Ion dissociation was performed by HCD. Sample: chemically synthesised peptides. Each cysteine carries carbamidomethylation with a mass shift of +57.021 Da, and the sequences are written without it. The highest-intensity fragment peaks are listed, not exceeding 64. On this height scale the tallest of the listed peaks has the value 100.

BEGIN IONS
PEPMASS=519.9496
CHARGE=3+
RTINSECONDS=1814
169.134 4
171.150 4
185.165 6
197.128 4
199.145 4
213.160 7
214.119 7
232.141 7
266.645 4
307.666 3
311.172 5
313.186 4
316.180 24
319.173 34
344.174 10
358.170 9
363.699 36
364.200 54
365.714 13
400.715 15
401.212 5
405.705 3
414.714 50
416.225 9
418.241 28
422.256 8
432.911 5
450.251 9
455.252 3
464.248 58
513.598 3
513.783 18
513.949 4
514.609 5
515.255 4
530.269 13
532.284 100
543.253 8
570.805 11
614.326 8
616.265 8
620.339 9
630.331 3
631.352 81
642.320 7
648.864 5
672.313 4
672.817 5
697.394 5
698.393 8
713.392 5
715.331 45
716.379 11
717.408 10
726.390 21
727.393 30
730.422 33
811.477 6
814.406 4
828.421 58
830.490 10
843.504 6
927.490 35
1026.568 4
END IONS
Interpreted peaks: 232.141 y2 +GR; 319.173 y3 +S; 418.241 y4 +V; 532.284 y5 +N; 266.645 y5^2; 631.352 y6 +V; 316.180 y6^2; 730.422 y7 +V; 365.714 y7^2; 843.504 y8 +L; 422.256 y8^2; 616.265 b6; 715.331 b7 +V; 358.170 b7^2; 828.421 b8 +L; 414.714 b8^2; 927.490 b9 +V; 464.248 b9^2; 1026.568 b10 +V; 513.783 b10^2; 570.805 b11^2 +N; 620.339 b12^2 +V; 401.212 y4-NH3; 515.255 y5-NH3; 614.326 y6-NH3; 307.666 y6-NH3^2; 713.392 y7-NH3; 405.705 b8-H2O^2; 513.949 precursor-H2O^3; 171.150 VV-CO internal; 185.165 VL-CO internal; 199.145 VV internal; 213.160 VL internal; 214.119 VN internal; 313.186 VVN internal
Candidate: ASRGDEVLVVNVSGR (prob. 99%)
PTMs: none
Formula: C64H112N22O23
Calculated mass: 1556.8271 Da
Precursor error: -0.1 ppm
Bonds covered: 8 of 14
Measured neutral mass: 1556.827 Da
Order not shown by the fragments: A1-E6, G14-R15